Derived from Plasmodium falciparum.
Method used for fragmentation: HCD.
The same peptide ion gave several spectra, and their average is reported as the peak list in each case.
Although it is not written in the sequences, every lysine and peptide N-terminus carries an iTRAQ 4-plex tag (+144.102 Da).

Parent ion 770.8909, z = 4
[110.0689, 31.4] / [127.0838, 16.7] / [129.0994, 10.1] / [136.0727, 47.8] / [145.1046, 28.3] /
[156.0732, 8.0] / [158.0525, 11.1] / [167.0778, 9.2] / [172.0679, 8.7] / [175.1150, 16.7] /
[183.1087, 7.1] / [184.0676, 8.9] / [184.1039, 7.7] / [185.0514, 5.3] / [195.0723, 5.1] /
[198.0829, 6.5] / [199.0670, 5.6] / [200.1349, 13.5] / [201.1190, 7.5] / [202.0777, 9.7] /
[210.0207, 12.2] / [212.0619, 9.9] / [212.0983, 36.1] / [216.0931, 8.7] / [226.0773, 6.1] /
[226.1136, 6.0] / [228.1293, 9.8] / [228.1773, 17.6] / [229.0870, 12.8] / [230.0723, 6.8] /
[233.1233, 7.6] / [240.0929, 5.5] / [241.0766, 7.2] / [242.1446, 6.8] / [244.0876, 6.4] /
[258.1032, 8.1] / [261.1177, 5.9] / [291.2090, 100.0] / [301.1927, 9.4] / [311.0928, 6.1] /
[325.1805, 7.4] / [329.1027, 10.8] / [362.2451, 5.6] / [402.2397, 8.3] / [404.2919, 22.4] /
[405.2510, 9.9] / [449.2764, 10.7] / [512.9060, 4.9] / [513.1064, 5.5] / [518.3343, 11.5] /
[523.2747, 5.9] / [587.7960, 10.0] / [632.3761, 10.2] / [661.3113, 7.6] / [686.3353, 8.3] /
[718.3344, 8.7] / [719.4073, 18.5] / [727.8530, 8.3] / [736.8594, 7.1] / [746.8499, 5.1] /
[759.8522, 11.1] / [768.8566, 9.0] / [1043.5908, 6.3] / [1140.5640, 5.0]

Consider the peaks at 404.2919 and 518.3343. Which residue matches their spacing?
Taking the difference yields 114.0424, in agreement with asparagine (N), residue mass 114.0429.

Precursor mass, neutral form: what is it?
The calculation (m/z − 1.00728) × 4 returns 3079.534 Da.

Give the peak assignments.
m/z 291.21: y1 +K
m/z 404.29: y2 +L
m/z 518.33: y3 +N
m/z 632.38: y4 +N
m/z 719.41: y5 +S
m/z 1043.59: y8 +PNI
m/z 523.27: b7^2
m/z 587.80: b8^2 +E
m/z 661.31: b9^2 +M(ox)
m/z 718.33: b10^2 +N
m/z 768.86: b11^2 +T
m/z 759.85: b11-H2O^2
m/z 325.18: internal PNI
m/z 145.10: tag ion

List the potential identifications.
{"RQELM(ox)LNEM(ox)NTMLQEPNISNNLK": "98%"}

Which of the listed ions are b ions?
b7, b8, b9, b10 and b11.

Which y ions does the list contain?
y1, y2, y3, y4, y5 and y8.